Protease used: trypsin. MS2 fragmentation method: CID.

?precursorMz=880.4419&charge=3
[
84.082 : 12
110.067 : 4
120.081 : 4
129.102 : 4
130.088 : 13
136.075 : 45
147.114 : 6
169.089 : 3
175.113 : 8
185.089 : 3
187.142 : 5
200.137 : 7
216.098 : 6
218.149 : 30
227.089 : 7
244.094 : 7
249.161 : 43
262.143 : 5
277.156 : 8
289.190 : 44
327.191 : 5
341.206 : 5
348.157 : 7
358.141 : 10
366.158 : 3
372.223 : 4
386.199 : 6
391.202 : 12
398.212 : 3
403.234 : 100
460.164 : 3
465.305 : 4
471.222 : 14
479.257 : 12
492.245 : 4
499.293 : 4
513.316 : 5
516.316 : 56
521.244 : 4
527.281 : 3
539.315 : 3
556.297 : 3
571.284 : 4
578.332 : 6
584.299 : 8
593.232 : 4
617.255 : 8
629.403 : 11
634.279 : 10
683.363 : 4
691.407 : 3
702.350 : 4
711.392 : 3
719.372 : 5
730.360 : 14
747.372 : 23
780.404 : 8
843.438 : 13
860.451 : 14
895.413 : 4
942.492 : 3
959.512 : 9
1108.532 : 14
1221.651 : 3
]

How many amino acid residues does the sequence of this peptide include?
Its length is 23 residues.

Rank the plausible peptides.
YINENLIVNTDELGRDC[Trioxidation]LINAAK, 0.90

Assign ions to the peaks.
147.11 (y1+), 218.15 (y2+), 289.19 (y3+), 403.23 (y4+), 516.32 (y5+), 629.40 (y6+), 780.40 (y7+), 895.41 (y8+), 1108.53 (y10+), 1221.65 (y11+), 277.16 (b2+), 391.20 (b3+), 634.28 (b5+), 747.37 (b6+), 860.45 (b7+), 959.51 (b8+), 129.10 (y1-H2O+), 130.09 (y1-NH3+), 386.20 (y4-NH3+), 499.29 (y5-NH3+), 617.26 (b5-NH3+), 843.44 (b7-NH3+), 942.49 (b8-NH3+), 249.16 (a2+), 719.37 (a6+), 216.10 (internal NT), 244.09 (internal NE), 471.22 (internal INEN), 84.08 (imm K-NH3), 136.08 (imm Y)

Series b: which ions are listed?
b2, b3, b5, b6, b7 and b8.

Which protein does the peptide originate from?
T-complex protein 1 subunit alpha (TCP1, P17987), residues 131 to 153.